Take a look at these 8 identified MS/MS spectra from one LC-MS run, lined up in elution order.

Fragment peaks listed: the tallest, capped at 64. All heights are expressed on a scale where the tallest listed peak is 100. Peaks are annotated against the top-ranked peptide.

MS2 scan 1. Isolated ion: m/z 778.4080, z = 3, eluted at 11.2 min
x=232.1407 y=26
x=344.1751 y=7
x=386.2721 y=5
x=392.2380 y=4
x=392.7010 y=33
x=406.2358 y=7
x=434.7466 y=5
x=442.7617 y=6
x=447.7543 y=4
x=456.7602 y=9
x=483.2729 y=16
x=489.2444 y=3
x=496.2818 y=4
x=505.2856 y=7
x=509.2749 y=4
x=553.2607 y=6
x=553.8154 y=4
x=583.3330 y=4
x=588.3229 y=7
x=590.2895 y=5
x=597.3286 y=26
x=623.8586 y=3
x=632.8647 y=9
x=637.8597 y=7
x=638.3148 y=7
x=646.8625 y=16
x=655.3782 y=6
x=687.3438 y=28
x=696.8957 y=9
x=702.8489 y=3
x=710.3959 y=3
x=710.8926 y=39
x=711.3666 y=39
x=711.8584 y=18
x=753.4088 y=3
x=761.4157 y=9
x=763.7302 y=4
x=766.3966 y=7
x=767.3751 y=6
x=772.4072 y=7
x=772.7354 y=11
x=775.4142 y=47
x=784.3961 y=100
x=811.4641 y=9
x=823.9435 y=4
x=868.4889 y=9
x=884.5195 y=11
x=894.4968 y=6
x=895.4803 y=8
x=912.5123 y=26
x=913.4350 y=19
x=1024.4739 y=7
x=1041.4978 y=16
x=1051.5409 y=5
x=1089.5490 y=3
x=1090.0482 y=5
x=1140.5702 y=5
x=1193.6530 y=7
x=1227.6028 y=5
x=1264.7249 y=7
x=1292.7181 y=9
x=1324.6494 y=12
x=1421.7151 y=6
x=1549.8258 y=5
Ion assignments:
y2+ +GR	232.14
y5+ +AAD	489.24
y6+ +T	590.29
y7+ +P	687.34
y7++	344.18
y8+ +P	784.40
y8++	392.70
y9+ +E	913.44
y10+ +Q	1041.50
y11+ +V	1140.57
y12+ +S	1227.60
y13+ +P	1324.65
y14+ +P	1421.72
b1+ +(tmt)-R	386.27
b5+	811.46
b5++	406.24
b6+ +T	912.51
b6++	456.76
b7++ +P	505.29
b8++ +P	553.82
b9+ +S	1193.65
b9++	597.33
b10+ +V	1292.72
b10++	646.86
b11++ +Q	710.89
b12+ +E	1549.83
b12++	775.41
b13++ +P	823.94
b18++	1051.54
y8-NH3+	767.38
y10-NH3+	1024.47
y14-NH3++	702.85
b6-H2O+	894.50
b6-NH3+	895.48
b6-H2O++	447.75
b7-H2O++	496.28
b9-H2O++	588.32
b10-H2O++	637.86
a6+	884.52
a10+	1264.72
p-H2O+++	772.41
p-NH3+++	772.74
int(PPSVQ)	509.27
int(PPTAAD)	553.26
int(PPSVQE)	638.31
Top candidate: (tmt)-RPAQETPPSVQEPPTAADGR (prob. 99%)
Mods: a TMT 6/10/11-plex tag on the N-terminus
Precursor mass error: +2.0 ppm
Matched intensity: 79%
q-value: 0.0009
From protein: Uncharacterized protein (CHLRE_01g050700v5, A0A2K3E810)
Protein positions: 438-457

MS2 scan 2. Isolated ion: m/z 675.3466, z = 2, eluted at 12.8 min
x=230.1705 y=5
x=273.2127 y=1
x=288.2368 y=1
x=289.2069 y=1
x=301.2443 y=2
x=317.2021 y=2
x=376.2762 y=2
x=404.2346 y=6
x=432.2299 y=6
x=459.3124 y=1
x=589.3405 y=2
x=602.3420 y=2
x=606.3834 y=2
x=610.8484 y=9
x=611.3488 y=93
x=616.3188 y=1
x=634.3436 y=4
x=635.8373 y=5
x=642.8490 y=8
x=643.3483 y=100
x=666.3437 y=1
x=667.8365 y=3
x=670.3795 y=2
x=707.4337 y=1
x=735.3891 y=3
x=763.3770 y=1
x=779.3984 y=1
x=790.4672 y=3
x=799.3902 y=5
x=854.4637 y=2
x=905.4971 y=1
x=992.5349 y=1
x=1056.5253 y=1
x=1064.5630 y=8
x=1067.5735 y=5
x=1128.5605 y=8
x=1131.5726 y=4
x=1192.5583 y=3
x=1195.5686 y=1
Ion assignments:
y1+ +K(tmt)	376.28
y3+ +FM(ox)	670.38
b1+ +(tmt)-S	317.20
b2+ +D	432.23
y2-CH4SO+	459.31
y3-CH4SO+	606.38
y4-CH4SO+	707.43
y5-CH4SO+	854.46
b5-CH4SO+	763.38
a1+	289.21
a2+	404.23
p-CH4SO++	643.35
p-H2O++	666.34
cleaved tag	230.17
Top candidate: (tmt)-SDM(ox)TFM(ox)K(tmt) (prob. 90%)
Mods: a TMT 6/10/11-plex tag on the N-terminus, oxidation on M3, oxidation on M6 and a TMT 6/10/11-plex tag on K7
Precursor mass error: +1.0 ppm
Matched intensity: 43%
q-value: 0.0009
From protein: FAS1 domain-containing protein (CHLRE_09g394200v5, A0A2K3DDA0)
Protein positions: 36-42

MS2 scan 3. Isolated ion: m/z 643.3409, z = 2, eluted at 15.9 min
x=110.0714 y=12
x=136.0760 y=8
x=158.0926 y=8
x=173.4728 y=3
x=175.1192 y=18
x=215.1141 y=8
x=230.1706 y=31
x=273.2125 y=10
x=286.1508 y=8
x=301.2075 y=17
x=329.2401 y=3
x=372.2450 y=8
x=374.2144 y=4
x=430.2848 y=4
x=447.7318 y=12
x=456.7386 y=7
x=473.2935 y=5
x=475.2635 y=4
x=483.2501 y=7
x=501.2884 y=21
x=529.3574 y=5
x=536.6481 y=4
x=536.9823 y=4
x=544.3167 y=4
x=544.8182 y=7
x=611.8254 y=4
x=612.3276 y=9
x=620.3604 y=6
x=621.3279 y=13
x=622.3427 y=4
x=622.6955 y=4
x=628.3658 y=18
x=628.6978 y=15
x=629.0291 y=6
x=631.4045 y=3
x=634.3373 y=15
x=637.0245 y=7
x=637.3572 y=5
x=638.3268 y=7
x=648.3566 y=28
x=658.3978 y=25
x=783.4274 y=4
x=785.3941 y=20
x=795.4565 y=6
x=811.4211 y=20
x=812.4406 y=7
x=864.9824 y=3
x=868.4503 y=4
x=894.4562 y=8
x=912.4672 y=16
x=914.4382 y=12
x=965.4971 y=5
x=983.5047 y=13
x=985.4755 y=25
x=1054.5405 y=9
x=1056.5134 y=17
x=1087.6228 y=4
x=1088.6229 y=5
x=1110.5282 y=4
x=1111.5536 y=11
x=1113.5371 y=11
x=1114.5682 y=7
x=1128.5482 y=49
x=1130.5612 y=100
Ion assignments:
y1+ +R	175.12
y4+ +AAG	374.21
y5+ +T	475.26
y6+ +Y	638.33
y7+ +F	785.39
y8+ +E	914.44
y9+ +A	985.48
b1+ +(tmt)-A	301.21
b2+ +A	372.25
b3+ +E	501.29
b4+ +F	648.36
b5+ +Y	811.42
b6+ +T	912.47
b7+ +A	983.50
b8+ +A	1054.54
b9+ +G	1111.55
y1-NH3+	158.09
y2-NH3+	215.11
y3-NH3+	286.15
b6-H2O+	894.46
b7-H2O+	965.50
a1+	273.21
a3+	473.29
a4+	620.36
a5+	783.43
p-H2O++	634.34
Y immonium	136.08
cleaved tag	230.17
Top candidate: (tmt)-AAEFYTAAGR (prob. 99%)
Mods: a TMT 6/10/11-plex tag on the N-terminus
Precursor mass error: +0.5 ppm
Matched intensity: 46%
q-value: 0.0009
From protein: Uncharacterized protein (CHLRE_10g432450v5, A0A2K3D9Y6)
Protein positions: 953-962

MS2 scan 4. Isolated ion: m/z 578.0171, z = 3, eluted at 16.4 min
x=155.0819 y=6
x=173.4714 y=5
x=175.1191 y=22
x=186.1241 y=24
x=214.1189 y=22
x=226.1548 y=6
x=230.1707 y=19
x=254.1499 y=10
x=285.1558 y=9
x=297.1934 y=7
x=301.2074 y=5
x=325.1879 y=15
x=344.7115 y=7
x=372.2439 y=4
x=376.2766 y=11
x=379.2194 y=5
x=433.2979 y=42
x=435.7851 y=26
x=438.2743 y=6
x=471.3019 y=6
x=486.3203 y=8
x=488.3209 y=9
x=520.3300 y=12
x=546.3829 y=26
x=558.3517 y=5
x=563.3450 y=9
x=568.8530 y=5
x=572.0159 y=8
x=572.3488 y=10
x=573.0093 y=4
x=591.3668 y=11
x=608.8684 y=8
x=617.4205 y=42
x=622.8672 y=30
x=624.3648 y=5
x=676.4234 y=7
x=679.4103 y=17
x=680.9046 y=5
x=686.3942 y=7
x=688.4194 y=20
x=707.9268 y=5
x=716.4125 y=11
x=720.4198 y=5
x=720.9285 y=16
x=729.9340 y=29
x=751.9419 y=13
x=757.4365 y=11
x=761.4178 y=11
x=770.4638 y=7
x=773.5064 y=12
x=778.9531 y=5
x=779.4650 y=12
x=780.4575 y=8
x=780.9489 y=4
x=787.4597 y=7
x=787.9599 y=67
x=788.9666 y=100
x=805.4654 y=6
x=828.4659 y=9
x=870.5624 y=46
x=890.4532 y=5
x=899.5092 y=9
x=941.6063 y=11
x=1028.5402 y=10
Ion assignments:
y1+ +R	175.12
y4+ +LTV	488.32
y7+ +GSE	761.42
y8+ +E	890.45
y9++ +K(tmt)	624.36
y10++ +I	680.90
b1+ +(tmt)-A	301.21
b2+ +A	372.24
b5++ +IK(tmt)E	486.32
b7++ +GS	558.35
b8++ +E	622.87
b9++ +L	679.41
b10++ +T	729.93
b11++ +V	779.47
y6-H2O+	686.39
b10-H2O++	720.93
b11-H2O++	770.46
p-H2O+++	572.02
p-NH3+++	572.35
cleaved tag	230.17
Top candidate: (tmt)-AAIK(tmt)EGSELTVR (prob. 99%)
Mods: a TMT 6/10/11-plex tag on the N-terminus and a TMT 6/10/11-plex tag on K4
Precursor mass error: -0.1 ppm
Matched intensity: 25%
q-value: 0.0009
From protein: Phototropin (PHOT, Q8LPD9)
Protein positions: 268-279

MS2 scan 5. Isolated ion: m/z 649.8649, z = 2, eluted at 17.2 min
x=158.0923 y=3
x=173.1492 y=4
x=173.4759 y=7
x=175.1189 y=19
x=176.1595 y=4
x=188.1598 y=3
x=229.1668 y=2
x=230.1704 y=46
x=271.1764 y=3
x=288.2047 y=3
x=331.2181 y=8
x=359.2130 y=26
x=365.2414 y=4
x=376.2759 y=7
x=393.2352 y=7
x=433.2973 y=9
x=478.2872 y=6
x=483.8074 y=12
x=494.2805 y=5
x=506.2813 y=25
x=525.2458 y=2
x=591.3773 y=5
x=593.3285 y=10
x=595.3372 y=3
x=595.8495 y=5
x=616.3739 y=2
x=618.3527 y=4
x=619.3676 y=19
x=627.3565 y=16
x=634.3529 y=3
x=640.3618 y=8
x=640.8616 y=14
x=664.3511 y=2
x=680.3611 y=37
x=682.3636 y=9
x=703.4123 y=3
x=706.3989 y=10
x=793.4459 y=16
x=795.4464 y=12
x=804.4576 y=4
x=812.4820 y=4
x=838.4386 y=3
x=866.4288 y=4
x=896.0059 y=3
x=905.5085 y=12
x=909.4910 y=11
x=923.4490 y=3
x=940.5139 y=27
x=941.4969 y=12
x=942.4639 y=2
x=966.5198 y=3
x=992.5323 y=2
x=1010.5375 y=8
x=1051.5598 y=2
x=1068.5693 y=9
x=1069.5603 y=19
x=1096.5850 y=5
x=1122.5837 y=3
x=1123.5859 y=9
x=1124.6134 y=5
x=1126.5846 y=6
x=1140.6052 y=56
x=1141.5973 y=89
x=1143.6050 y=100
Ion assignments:
y1+ +K(tmt)	376.28
y2+ +G	433.30
y3+ +C(cam)	593.33
y4+ +S	680.36
y5+ +I	793.45
y6+ +F	940.51
b1+ +(tmt)-E	359.21
b2+ +F	506.28
b3+ +I	619.37
b4+ +S	706.40
b5+ +C(cam)	866.43
b6+ +G	923.45
a1+	331.22
a2+	478.29
a5+	838.44
p-H2O++	640.86
cleaved tag	230.17
Top candidate: (tmt)-EFISC(cam)GK(tmt) (prob. 99%)
Mods: a TMT 6/10/11-plex tag on the N-terminus, carbamidomethylation on C5 and a TMT 6/10/11-plex tag on K7
Precursor mass error: +3.6 ppm
Matched intensity: 34%
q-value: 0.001
From protein: 1,3-beta-glucan synthase (CHLRE_13g574900v5, A0A2K3CZX6)
Protein positions: 3048-3054

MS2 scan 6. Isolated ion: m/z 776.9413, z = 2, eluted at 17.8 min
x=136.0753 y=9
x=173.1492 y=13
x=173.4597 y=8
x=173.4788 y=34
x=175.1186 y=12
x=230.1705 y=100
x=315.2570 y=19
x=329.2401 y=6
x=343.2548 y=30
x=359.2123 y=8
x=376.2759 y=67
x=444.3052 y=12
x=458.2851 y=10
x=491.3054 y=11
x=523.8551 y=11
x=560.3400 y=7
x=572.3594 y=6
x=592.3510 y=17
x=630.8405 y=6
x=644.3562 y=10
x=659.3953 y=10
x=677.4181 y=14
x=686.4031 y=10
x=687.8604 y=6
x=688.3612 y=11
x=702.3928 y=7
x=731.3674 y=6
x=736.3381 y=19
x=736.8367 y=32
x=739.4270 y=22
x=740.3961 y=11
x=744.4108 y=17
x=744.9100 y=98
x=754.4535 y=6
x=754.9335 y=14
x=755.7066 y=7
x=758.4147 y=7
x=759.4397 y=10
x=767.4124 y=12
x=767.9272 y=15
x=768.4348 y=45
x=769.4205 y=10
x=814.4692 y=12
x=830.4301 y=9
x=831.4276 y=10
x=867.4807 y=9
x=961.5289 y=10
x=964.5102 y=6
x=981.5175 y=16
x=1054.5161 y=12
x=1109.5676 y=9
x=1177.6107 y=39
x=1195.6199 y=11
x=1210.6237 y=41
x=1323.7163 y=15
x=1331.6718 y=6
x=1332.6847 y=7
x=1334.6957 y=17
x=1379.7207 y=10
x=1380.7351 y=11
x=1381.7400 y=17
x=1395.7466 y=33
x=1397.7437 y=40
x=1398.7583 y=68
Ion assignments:
y1+ +K(tmt)	376.28
y2+ +D	491.31
y3+ +T	592.35
y4+ +F	739.43
y5+ +Q	867.48
y6+ +N	981.52
y7+ +Q	1109.57
y8+ +T	1210.62
b1+ +(tmt)-I	343.25
b2+ +T	444.31
b3+ +Q	572.36
b4+ +N	686.40
b5+ +Q	814.47
b6+ +F	961.53
b8+ +TD	1177.61
y6-NH3+	964.51
a1+	315.26
p-H2O++	767.93
p-NH3++	768.43
cleaved tag	230.17
Top candidate: (tmt)-ITQNQFTDK(tmt) (prob. 99%)
Mods: a TMT 6/10/11-plex tag on the N-terminus and a TMT 6/10/11-plex tag on K9
Precursor mass error: +1.2 ppm
Matched intensity: 42%
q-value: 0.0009
From protein: Clp R domain-containing protein (CHLRE_02g090850v5, A0A2K3E193)
Protein positions: 99-107

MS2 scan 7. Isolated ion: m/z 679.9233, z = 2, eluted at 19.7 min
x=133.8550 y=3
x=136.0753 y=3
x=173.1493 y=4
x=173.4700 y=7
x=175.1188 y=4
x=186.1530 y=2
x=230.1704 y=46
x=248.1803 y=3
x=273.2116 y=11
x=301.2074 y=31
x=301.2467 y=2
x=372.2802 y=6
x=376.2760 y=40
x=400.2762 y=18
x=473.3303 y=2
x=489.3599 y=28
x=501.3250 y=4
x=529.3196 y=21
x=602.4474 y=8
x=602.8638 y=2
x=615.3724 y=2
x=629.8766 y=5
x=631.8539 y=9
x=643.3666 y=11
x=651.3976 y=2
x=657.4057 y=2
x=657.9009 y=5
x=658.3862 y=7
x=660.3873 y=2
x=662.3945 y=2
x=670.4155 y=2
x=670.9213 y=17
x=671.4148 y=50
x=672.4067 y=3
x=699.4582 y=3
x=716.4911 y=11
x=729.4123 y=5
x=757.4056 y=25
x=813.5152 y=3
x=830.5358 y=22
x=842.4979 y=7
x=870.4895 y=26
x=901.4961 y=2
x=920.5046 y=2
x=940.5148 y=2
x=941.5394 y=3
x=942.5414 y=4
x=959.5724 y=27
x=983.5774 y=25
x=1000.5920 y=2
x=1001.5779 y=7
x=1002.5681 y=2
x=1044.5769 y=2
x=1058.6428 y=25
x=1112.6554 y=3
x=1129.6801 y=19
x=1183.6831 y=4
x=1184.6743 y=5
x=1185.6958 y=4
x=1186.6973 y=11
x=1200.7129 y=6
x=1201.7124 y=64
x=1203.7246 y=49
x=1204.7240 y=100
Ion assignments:
y1+ +K(tmt)	376.28
y2+ +L	489.36
y3+ +L	602.45
y4+ +N	716.49
y5+ +N	830.54
y6+ +E	959.57
y7+ +V	1058.64
b1+ +(tmt)-A	301.21
b2+ +V	400.28
b3+ +E	529.32
b4+ +N	643.37
b5+ +N	757.41
b6+ +L	870.49
b7+ +L	983.58
y4-NH3+	699.46
y6-NH3+	942.54
a1+	273.21
a2+	372.28
a3+	501.33
a5+	729.41
a6+	842.50
p-H2O++	670.92
p-NH3++	671.41
cleaved tag	230.17
Top candidate: (tmt)-AVENNLLK(tmt) (prob. 99%)
Mods: a TMT 6/10/11-plex tag on the N-terminus and a TMT 6/10/11-plex tag on K8
Precursor mass error: -1.1 ppm
Matched intensity: 56%
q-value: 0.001
From protein: Uncharacterized protein (CHLRE_02g099150v5, A8I1Y7)
Protein positions: 184-191

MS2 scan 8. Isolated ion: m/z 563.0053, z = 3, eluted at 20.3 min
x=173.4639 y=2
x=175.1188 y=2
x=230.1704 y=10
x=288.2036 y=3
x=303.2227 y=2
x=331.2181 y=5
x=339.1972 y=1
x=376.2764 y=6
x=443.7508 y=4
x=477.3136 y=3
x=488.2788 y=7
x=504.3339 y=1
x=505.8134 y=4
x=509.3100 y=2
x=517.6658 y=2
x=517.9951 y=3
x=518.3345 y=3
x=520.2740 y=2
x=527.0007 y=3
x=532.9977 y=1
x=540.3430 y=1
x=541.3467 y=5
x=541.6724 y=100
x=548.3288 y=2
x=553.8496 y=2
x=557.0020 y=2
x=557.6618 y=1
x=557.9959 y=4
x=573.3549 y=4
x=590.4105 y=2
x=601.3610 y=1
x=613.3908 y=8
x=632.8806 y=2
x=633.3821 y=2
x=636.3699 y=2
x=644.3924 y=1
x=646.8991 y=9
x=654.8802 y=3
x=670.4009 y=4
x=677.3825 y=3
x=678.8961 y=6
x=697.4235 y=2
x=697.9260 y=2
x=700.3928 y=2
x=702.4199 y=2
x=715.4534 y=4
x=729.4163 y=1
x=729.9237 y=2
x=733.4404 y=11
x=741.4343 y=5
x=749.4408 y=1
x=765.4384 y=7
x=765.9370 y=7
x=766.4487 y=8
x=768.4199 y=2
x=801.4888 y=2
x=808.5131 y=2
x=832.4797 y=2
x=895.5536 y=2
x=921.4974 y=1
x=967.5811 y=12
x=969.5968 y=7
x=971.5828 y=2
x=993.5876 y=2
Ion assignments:
y1+ +K(tmt)	376.28
y4+ +PGM(ox)	677.38
y4++	339.20
y7++ +ALR	509.31
y10++ +PLE	678.90
b1+ +(tmt)-T	331.22
b3+ +PL	541.35
b4+ +E	670.40
b5+ +A	741.43
b7++ +LR	505.81
y4-CH4SO+	613.39
y10-CH4SO++	646.90
b7-NH3+	993.59
a1+	303.22
p-CH4SO+++	541.67
p-H2O+++	557.00
cleaved tag	230.17
Top candidate: (tmt)-TPLEALRPGM(ox)K(tmt) (prob. 90%)
Mods: a TMT 6/10/11-plex tag on the N-terminus, oxidation on M10 and a TMT 6/10/11-plex tag on K11
Precursor mass error: +2.2 ppm
Matched intensity: 55%
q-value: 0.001
From protein: Ribosomal protein S1 homologue (S1, Q70DX8)
Protein positions: 180-190

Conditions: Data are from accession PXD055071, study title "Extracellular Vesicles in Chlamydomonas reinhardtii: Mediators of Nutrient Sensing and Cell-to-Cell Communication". The sample under study is from Chlamydomonas reinhardtii. The sample: material: extracellular vesicles from culture medium. Cleaved with trypsin. The peptide ions were fragmented by HCD; the mass spectrometer was Orbitrap Fusion.